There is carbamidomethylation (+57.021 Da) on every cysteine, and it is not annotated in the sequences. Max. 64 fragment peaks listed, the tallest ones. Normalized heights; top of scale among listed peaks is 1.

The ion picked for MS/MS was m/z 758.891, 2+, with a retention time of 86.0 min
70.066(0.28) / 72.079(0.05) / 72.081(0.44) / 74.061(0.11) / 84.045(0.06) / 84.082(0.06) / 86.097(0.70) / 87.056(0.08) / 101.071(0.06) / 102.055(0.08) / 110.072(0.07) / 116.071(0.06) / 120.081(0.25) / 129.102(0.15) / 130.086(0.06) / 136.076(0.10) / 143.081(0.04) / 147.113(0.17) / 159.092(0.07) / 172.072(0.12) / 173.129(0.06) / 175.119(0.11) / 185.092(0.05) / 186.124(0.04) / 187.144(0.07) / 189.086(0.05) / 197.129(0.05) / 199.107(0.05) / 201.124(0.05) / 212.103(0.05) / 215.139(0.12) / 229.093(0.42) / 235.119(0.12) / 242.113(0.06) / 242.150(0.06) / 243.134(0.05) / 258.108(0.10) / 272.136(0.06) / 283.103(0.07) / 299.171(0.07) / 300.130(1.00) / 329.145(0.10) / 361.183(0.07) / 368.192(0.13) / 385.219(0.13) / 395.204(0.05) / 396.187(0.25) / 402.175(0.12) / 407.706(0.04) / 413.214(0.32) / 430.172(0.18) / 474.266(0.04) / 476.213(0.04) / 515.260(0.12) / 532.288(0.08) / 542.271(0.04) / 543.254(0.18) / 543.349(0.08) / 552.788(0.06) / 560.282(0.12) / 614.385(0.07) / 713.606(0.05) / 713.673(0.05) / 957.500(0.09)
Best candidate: NGGAIFPEGTVLGER [99%]
Modified residues: none; Monoisotopic mass: 1515.7682 Da; Bonds covered: 8 of 14; Source protein: Hypoxia up-regulated 1 (CNAG_03899, J9VLF7); Organism: Cryptococcus neoformans
Ions assigned: 70.066 = imm. P, 72.081 = imm. V, 74.061 = imm. T, 84.045 = imm. E-18, 86.097 = imm. L/I, 87.056 = a1, 102.055 = imm. E, 120.081 = imm. F, 172.072 = b2, 173.129 = int(TV-28), 175.119 = y1, 201.124 = int(TV), 229.093 = b3, 242.150 = int(GAI), 272.136 = a4, 283.103 = b4-17, 299.171 = int(GGAI), 300.130 = b4, 361.183 = y3, 385.219 = a5, 395.204 = b5-18, 396.187 = b5-17, 413.214 = b5, 474.266 = y4, 532.288 = a6, 542.271 = b6-18, 543.254 = b6-17, 552.788 = y10^2, 560.282 = b6, 957.500 = y9

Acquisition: Species of origin: Cryptococcus neoformans VNI. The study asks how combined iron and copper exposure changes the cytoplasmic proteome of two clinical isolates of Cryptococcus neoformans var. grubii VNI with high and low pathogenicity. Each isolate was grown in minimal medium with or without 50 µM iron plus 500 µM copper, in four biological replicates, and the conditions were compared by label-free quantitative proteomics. Experimental condition: strain: clinical isolate 2807 (VNI); material: cytoplasmic protein extract of yeast cells; medium: minimal medium. The protein sample was treated with trypsin for digestion. The instrument used was Q Exactive HF.